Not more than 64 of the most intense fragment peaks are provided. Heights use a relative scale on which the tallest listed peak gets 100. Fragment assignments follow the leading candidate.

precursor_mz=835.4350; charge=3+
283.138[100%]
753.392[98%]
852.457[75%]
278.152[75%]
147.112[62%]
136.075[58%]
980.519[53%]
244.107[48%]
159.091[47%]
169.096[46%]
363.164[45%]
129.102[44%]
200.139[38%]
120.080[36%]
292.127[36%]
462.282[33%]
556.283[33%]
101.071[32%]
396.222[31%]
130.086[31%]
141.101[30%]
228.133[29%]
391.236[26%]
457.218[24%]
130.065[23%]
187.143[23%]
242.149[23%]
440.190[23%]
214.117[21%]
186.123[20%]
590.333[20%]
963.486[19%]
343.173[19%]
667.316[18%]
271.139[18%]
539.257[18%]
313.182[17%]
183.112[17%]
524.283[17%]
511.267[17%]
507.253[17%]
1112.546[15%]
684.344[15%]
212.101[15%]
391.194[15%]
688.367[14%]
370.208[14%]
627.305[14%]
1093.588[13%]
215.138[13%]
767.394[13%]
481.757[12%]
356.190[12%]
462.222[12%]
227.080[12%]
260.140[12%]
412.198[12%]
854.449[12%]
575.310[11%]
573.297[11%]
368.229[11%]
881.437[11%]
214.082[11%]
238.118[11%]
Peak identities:
147.112 y1
278.152 y2
391.236 y3
590.333 y5
753.392 y6
852.457 y7
980.519 y8
688.367 y12 2+
244.107 b2
343.173 b3
457.218 b4
556.283 b5
684.344 b6
129.102 y1-H2O
130.086 y1-NH3
260.140 y2-H2O
573.297 y5-NH3
963.486 y8-NH3
440.190 b4-NH3
539.257 b5-NH3
667.316 b6-NH3
881.437 b8-NH3
141.101 int(PA-CO)
169.096 int(PA)
186.123 int(VN-CO)
187.143 int(TL-CO)
200.139 int(VQ-CO)
214.117 int(VN)
215.138 int(TL)
228.133 int(VQ)
242.149 int(LQ)
271.139 int(GVN)
283.138 int(PAN)
292.127 int(YQ)
356.190 int(NLQ)
363.164 int(YQA)
370.208 int(GVNV)
391.194 int(QVY)
396.222 int(PANL)
524.283 int(PANLQ)
101.071 Imm-Q
136.075 Imm-Y
159.091 Imm-W
Top candidate: WGVNVQTLSGSPANLQVYQAIMK
Estimated confidence: 0.99
Lower-ranked matches: -
Modifications: none; Formula: C112H178N30O33S; Monoisotopic mass: 2503.2893 Da; Mass error: -2.5 ppm; Intensity explained: 81%; Bond coverage: 13 of 22; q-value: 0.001; From protein: Serine hydroxymethyltransferase (DASC09_043300, A0AAV5QR33); Neutral mass: 2503.283 Da

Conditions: The sample derives from Saccharomycopsis capsularis. The peptides result from digestion with trypsin. Run on Q Exactive, fragmented with HCD.